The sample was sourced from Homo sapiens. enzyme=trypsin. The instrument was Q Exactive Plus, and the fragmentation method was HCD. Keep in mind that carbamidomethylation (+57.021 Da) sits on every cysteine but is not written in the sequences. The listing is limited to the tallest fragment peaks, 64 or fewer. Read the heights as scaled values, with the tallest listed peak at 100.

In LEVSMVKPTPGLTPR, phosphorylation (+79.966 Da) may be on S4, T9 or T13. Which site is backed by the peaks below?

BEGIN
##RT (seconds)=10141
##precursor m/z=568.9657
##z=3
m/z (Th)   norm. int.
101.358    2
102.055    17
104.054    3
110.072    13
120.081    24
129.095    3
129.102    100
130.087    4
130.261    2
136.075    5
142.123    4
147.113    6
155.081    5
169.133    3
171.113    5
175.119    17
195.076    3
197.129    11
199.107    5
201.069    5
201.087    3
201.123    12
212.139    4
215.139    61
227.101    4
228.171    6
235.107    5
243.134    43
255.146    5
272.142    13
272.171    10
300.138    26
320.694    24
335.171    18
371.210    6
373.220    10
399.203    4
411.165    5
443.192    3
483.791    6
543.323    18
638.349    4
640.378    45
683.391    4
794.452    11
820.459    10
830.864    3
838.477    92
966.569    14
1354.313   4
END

When tested against y(9)(2+) at 483.791, y(8) at 838.477 and y(9) at 966.569, the placement at S4 holds and the placement at T9 does not. The site that agrees with y(6)(2+) at 320.694, y(6) at 640.378 and y(8) at 838.477 is S4 and not T13. Site = S4; peptide = LEVS(ph)MVKPTPGLTPR.

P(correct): 99%
Explained peaks: y(1) (175.119); y(2) (272.171); y(3) (373.220); y(5) (543.323); y(6) (640.378); y(6)(2+) (320.694); y(8) (838.477); y(9) (966.569); y(9)(2+) (483.791); b(2) (243.134); y(2)-NH3 (255.146); a(2) (215.139); internal-PG (155.081); internal-GL (171.113); internal-PT (199.107); internal-VK (228.171); immonium E (102.055); immonium M (104.054)